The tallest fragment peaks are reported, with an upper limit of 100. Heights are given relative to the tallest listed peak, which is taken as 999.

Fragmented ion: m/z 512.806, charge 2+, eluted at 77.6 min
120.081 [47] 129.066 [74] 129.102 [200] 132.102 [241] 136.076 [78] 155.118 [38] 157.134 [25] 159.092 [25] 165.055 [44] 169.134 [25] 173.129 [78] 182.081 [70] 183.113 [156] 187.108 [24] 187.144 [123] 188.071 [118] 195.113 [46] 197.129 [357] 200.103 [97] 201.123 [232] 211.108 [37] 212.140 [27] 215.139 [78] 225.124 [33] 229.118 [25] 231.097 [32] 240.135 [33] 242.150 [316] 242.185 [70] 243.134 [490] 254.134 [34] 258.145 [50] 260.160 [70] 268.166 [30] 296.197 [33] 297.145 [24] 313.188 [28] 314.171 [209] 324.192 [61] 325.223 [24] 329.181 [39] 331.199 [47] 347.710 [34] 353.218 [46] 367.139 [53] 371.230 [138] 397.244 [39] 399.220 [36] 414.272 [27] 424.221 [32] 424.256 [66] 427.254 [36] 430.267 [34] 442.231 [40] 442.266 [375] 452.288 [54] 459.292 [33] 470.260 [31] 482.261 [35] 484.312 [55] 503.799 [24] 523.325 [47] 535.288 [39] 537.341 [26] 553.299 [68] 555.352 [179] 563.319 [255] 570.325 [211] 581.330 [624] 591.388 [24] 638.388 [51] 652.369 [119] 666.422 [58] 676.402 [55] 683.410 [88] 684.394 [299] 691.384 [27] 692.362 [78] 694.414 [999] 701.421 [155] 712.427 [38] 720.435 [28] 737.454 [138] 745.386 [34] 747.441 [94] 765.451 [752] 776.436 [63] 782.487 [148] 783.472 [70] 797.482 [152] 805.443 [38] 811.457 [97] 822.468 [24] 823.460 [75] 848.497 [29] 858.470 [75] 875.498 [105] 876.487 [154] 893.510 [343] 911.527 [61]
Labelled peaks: 132.102 = y1 +L, 371.230 = y4 +PAA, 484.312 = y5 +L, 555.352 = y6 +A, 683.410 = y7 +Q, 782.487 = y8 +V, 911.527 = y9 +E, 243.134 = b2 +LE, 470.260 = b4 +VQ, 822.468 = b8, 893.510 = b9 +A, 353.218 = y4-H2O, 765.451 = y8-NH3, 225.124 = b2-H2O, 324.192 = b3-H2O, 805.443 = b8-NH3, 875.498 = b9-H2O, 876.487 = b9-NH3, 215.139 = a2, 442.266 = a4, 503.799 = prec-H2O^2+, 240.135 = int. PAA, 313.188 = int. QAL
Possible identities:
#1 LEVQALPAAL	0.99
Modifications: none; Formula: C47H81N11O14; Calculated mass: 1023.5964 Da; Matched intensity: 32%; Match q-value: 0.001; Source protein: Chromodomain-helicase-DNA-binding protein 5 (CHD5, Q8TDI0); Protein positions: 1590-1599; Observed mass: 1023.597 Da; Stretches of unproven order: P7-A8
Likely interfering peptide: EALGLPLAQL/2 at m/z 512.81, with 260.160 = y2, 314.171 = b3, 331.199 = y3, 581.330 = b6, 694.414 = b7

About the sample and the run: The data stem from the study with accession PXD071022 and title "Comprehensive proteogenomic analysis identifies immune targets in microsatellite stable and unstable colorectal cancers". Species sampled: Homo sapiens. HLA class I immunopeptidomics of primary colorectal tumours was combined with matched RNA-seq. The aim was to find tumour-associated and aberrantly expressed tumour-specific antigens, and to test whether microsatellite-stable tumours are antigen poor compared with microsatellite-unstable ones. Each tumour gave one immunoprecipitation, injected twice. Sample conditions: material: primary tumor tissue (large intestine); clinical group: colorectal adenocarcinoma; extract: HLA class I peptides (W6/32 immunoprecipitation). Enzyme: none (no digestion step). The spectra were recorded on Orbitrap Ascend.